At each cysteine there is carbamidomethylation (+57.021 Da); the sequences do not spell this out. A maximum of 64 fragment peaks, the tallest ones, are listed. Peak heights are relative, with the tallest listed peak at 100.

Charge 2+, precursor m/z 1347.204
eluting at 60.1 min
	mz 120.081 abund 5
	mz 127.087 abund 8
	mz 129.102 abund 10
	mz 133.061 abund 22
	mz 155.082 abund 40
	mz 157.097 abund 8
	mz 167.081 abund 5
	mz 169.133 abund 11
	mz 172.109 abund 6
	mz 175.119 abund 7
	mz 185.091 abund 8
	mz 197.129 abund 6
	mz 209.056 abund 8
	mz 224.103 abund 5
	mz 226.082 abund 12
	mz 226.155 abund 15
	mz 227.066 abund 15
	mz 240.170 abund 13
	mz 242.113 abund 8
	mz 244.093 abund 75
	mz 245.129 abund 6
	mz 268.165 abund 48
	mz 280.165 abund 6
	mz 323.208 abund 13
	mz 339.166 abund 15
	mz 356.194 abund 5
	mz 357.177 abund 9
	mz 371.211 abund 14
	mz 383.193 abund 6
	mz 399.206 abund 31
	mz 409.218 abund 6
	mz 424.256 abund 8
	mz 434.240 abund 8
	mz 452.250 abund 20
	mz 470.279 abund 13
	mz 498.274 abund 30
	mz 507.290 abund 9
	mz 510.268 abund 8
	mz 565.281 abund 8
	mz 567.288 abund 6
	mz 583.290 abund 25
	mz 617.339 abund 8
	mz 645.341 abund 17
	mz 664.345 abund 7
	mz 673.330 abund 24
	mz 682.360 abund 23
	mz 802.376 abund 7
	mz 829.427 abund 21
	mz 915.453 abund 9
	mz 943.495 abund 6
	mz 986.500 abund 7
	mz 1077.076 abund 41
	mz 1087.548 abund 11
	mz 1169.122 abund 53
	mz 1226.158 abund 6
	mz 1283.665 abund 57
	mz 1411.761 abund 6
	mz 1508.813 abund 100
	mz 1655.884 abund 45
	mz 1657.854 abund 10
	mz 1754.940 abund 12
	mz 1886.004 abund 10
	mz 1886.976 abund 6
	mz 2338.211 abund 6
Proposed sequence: DQIPSPGLMVFPKPVTALEYTFSR (very strong, 99%)
Bond coverage: 17 of 23
From protein: Sodium/potassium-transporting ATPase subunit beta-3 (ATP1B3, P54709)
Location: 74-97
Taxon: Homo sapiens
Measured neutral mass: 2692.393 Da
Identified fragments:
	mz 120.081 abund 5 "Imm-F"
	mz 127.087 abund 8 "int. PG-CO"
	mz 129.102 abund 10 "none"
	mz 133.061 abund 22 "none"
	mz 155.082 abund 40 "int. PG"
	mz 157.097 abund 8 "int. PS-CO"
	mz 167.081 abund 5 "int. PS-H2O"
	mz 169.133 abund 11 "int. PV-CO"
	mz 172.109 abund 6 "none"
	mz 175.119 abund 7 "y1"
	mz 185.091 abund 8 "int. PS"
	mz 197.129 abund 6 "int. PV"
	mz 209.056 abund 8 "none"
	mz 224.103 abund 5 "int. SPG-H2O"
	mz 226.082 abund 12 "b2-H2O"
	mz 226.155 abund 15 "int. PK"
	mz 227.066 abund 15 "b2-NH3"
	mz 240.170 abund 13 "none"
	mz 242.113 abund 8 "int. SPG"
	mz 244.093 abund 75 "b2"
	mz 245.129 abund 6 "y2-NH3"
	mz 268.165 abund 48 "int. PGL"
	mz 280.165 abund 6 "none"
	mz 323.208 abund 13 "int. PKP"
	mz 339.166 abund 15 "b3-H2O"
	mz 356.194 abund 5 "none"
	mz 357.177 abund 9 "b3"
	mz 371.211 abund 14 "none"
	mz 383.193 abund 6 "none"
	mz 399.206 abund 31 "int. PGLM"
	mz 409.218 abund 6 "y3"
	mz 424.256 abund 8 "none"
	mz 434.240 abund 8 "none"
	mz 452.250 abund 20 "int. PSPGL"
	mz 470.279 abund 13 "int. FPKP"
	mz 498.274 abund 30 "int. PGLMV"
	mz 507.290 abund 9 "none"
	mz 510.268 abund 8 "y4"
	mz 565.281 abund 8 "none"
	mz 567.288 abund 6 "none"
	mz 583.290 abund 25 "int. PSPGLM"
	mz 617.339 abund 8 "none"
	mz 645.341 abund 17 "int. PGLMVF"
	mz 664.345 abund 7 "none"
	mz 673.330 abund 24 "y5"
	mz 682.360 abund 23 "none"
	mz 802.376 abund 7 "y6"
	mz 829.427 abund 21 "none"
	mz 915.453 abund 9 "y7"
	mz 943.495 abund 6 "y16++"
	mz 986.500 abund 7 "y8"
	mz 1077.076 abund 41 "y19++"
	mz 1087.548 abund 11 "y9"
	mz 1169.122 abund 53 "y21++"
	mz 1226.158 abund 6 "none"
	mz 1283.665 abund 57 "y11"
	mz 1411.761 abund 6 "y12"
	mz 1508.813 abund 100 "y13"
	mz 1655.884 abund 45 "y14"
	mz 1657.854 abund 10 "none"
	mz 1754.940 abund 12 "y15"
	mz 1886.004 abund 10 "y16"
	mz 1886.976 abund 6 "none"
	mz 2338.211 abund 6 "none"

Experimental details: In terms of species, the sample is from Homo sapiens. The protease here was trypsin. Dissociation method: HCD.